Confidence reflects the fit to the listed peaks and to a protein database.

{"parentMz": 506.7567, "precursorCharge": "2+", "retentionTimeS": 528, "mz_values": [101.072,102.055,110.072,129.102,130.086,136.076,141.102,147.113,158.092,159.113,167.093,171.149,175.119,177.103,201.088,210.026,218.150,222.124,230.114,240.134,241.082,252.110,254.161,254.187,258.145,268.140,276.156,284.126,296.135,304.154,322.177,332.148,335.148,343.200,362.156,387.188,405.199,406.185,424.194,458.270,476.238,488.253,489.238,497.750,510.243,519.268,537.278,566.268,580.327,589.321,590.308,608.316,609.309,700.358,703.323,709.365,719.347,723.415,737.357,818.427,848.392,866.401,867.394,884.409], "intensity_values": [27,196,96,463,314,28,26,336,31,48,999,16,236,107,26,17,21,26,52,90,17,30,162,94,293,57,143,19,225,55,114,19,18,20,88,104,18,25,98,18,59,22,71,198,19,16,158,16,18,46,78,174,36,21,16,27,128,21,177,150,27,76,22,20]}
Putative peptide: H[+57.0215]TQLAEEK (prob. 0.45); else [+57.0215]-HTQLAEEK (prob. 0.45)
These differ only in where the modification sits.
Source protein: Myosin-11 (Myh11, O08638)
Protein positions: 882-889
Taxon: Mus musculus
Fragment annotation under the best match:
* 101.072 = Q immonium
* 102.055 = E immonium
* 110.072 = H immonium
* 129.102 = y1-H2O
* 130.086 = y1-NH3
* 147.113 = y1
* 167.093 = a1
* 201.088 = internal AE
* 230.114 = internal TQ
* 258.145 = y2-H2O
* 268.140 = a2
* 276.156 = y2
* 296.135 = b2
* 343.200 = internal TQL
* 387.188 = y3-H2O
* 405.199 = y3
* 406.185 = b3-H2O
* 424.194 = b3
* 476.238 = y4
* 497.750 = precursor-H2O++
* 519.268 = b4-H2O
* 537.278 = b4
* 589.321 = y5
* 590.308 = b5-H2O
* 608.316 = b5
* 700.358 = y6-NH3
* 709.365 = a6
* 719.347 = b6-H2O
* 737.357 = b6
* 818.427 = y7
* 848.392 = b7-H2O
* 866.401 = b7

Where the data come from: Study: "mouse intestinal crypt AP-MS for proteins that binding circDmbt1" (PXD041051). Sample: Mus musculus. Recorded for this sample: material: intestinal crypt protein extract; treatment: control RNA probe pull-down; extract: biotin RNA probe pull-down eluate. Enzyme: trypsin. Fragment spectra were generated by HCD and measured on Q Exactive.